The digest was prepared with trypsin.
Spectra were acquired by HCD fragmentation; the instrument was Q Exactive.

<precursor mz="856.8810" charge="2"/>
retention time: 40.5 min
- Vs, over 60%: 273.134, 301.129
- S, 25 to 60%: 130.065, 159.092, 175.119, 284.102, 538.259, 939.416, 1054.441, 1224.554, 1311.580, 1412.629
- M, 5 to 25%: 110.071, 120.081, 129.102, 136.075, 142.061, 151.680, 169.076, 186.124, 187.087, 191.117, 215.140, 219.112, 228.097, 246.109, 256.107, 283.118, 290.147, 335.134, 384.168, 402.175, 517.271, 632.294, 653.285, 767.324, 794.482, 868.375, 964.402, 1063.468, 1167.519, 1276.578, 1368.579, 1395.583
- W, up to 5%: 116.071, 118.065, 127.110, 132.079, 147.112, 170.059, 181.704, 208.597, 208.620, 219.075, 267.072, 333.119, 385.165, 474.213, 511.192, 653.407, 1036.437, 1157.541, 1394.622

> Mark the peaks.
y1 +R at 175.119 | y2 +D at 290.147 | y4 +TF at 538.259 | y5 +D at 653.285 | y6 +N at 767.324 | y7 +T at 868.375 | y8 +A at 939.416 | y9 +D at 1054.441 | y10 +L at 1167.519 | y11 +G at 1224.554 | y12 +S at 1311.580 | y13 +T at 1412.629 | b2 +NW at 301.129 | b3 +T at 402.175 | y9-H2O at 1036.437 | y13-H2O at 1394.622 | y13-NH3 at 1395.583 | b2-H2O at 283.118 | b2-NH3 at 284.102 | b3-H2O at 384.168 | a2 at 273.134 | int(TSG-H2O) at 228.097 | int(TSG) at 246.109 | imm. F at 120.081 | imm. W at 159.092

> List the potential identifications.
NWTSGLDATNDTFDR (0.99)

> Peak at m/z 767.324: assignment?
It is y6 at m/z 767.324: the last 6 residues (NDTFDR), charge 1+.

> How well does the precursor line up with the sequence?
From the calculated m/z, 856.8792, an error of +2.1 ppm follows.

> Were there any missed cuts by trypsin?
None present.